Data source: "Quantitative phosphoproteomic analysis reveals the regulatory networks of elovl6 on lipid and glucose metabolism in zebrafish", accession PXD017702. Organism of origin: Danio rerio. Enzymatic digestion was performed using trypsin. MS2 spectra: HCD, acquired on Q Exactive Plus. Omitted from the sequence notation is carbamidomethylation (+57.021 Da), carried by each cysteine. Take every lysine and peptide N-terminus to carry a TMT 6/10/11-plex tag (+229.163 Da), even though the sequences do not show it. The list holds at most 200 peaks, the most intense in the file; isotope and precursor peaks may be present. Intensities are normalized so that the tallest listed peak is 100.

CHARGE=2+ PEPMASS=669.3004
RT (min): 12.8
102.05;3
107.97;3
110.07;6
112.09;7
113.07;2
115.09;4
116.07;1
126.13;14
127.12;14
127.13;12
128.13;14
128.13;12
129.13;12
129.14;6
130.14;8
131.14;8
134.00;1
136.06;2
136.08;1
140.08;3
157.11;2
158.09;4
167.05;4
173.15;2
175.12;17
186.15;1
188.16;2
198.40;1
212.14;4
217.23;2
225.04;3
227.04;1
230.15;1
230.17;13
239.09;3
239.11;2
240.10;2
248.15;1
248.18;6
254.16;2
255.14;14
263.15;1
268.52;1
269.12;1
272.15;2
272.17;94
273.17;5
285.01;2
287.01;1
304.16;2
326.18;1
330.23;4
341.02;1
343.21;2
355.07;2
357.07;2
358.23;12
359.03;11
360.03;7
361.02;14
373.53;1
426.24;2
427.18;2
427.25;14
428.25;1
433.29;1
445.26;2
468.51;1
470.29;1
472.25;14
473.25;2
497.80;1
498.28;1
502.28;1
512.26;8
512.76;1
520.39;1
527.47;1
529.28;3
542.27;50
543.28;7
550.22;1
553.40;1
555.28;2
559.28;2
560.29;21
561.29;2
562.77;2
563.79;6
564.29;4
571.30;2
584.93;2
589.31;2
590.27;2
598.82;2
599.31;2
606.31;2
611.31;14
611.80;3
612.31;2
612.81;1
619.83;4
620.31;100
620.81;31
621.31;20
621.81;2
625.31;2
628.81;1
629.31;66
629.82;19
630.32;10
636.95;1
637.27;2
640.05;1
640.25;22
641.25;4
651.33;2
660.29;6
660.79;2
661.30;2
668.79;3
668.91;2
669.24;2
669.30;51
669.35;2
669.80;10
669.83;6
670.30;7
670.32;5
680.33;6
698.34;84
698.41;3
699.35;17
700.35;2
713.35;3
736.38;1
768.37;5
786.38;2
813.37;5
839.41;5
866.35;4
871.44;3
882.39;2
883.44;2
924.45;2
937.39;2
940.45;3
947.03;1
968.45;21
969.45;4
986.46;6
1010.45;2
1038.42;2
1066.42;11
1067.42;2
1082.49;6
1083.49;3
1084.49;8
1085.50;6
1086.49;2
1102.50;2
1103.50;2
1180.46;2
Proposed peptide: QS[Phospho]DPEAEPR
Confidence in the match: very strong, 99%
Formula: C49[13C]4H86N14[15N]O23P
Mass error: -0.1 ppm
Share of listed intensity explained: 66%
Bond coverage: 7 of 8
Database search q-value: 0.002
Neutral mass: 1336.586 Da
Residues the ladder does not order: P4-E5
Explained peaks: 175.12 (y1), 272.17 (y2), 472.25 (y4), 698.34 (y6), 813.37 (y7), 358.23 (b1), 640.25 (b3), 866.35 (b5), 937.39 (b6), 1066.42 (b7), 157.11 (y1-H2O), 158.09 (y1-NH3), 254.16 (y2-H2O), 255.14 (y2-NH3), 680.33 (y6-H2O), 882.39 (y8-H3PO4), 427.25 (b2-H3PO4), 542.27 (b3-H3PO4), 768.37 (b5-H3PO4), 839.41 (b6-H3PO4), 968.45 (b7-H3PO4), 330.23 (a1), 1038.42 (a7), 620.31 (precursor-H3PO4²⁺), 660.29 (precursor-H2O²⁺), 669.30 (precursor²⁺), 427.18 (internal PEAE), 102.05 (immonium E), 112.09 (immonium R-NH3), 230.17 (whole tag), 126.13 (reporter ion), 127.12 (reporter ion), 127.13 (reporter ion), 128.13 (reporter ion), 128.13 (reporter ion), 129.13 (reporter ion), 129.14 (reporter ion), 130.14 (reporter ion), 131.14 (reporter ion), 273.17 (y2 iso1), 428.25 (b2-H3PO4 iso1), 473.25 (y4 iso1), 543.28 (b3-H3PO4 iso1), 620.81 (precursor-H3PO4²⁺ iso1), 621.31 (precursor-H3PO4²⁺ iso2), 641.25 (b3 iso1), 660.79 (precursor-H2O²⁺ iso1), 669.80 (precursor²⁺ iso1), 670.30 (precursor²⁺ iso2), 699.35 (y6 iso1), 700.35 (y6 iso2), 969.45 (b7-H3PO4 iso1), 1067.42 (b7 iso1)